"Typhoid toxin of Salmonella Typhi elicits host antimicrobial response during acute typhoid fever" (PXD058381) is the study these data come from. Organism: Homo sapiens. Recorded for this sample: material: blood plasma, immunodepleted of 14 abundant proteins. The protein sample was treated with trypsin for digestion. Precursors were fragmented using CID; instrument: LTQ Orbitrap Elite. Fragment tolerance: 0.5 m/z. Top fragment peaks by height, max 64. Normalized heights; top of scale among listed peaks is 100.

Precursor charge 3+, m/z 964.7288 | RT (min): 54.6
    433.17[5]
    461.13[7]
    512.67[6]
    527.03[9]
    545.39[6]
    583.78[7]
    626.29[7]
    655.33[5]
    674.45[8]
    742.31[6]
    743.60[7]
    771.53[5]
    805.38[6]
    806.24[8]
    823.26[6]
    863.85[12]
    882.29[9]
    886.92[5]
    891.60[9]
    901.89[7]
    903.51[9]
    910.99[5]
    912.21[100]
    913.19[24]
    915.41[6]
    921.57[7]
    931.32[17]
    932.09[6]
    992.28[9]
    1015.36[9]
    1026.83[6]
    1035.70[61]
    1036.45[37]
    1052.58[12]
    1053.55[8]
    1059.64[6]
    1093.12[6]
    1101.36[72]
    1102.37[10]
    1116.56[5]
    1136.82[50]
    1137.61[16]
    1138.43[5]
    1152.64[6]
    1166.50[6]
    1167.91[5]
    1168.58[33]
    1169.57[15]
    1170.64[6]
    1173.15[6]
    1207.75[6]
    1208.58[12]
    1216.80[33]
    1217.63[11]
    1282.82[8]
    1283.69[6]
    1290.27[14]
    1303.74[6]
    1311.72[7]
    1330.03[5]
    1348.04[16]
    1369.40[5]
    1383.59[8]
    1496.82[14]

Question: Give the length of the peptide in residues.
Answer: 24 residues in total.

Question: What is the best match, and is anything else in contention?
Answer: TPDFC(cam)AMSC(cam)PPSLVYNHC(cam)EHGC(cam)PR, probability 99%

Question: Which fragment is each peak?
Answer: 626.29 -> y5, 915.41 -> y7, 1052.58 -> y8, 527.03 -> y8(2+), 1166.50 -> y9, 583.78 -> y9(2+), 771.53 -> y12(2+), 912.21 -> y15(2+), 992.28 -> y16(2+), 1035.70 -> y17(2+), 1101.36 -> y18(2+), 1136.82 -> y19(2+), 1216.80 -> y20(2+), 1290.27 -> y21(2+), 1348.04 -> y22(2+), 931.32 -> y23(3+), 461.13 -> b4, 823.26 -> b7, 882.29 -> a8, 863.85 -> b15(2+) or y14(2+), 1053.55 -> y8 M+1

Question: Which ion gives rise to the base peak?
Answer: You are looking at y15(2+) at m/z 912.21, which corresponds to the last 15 residues (PPSLVYNHCEHGCPR), charge 2+.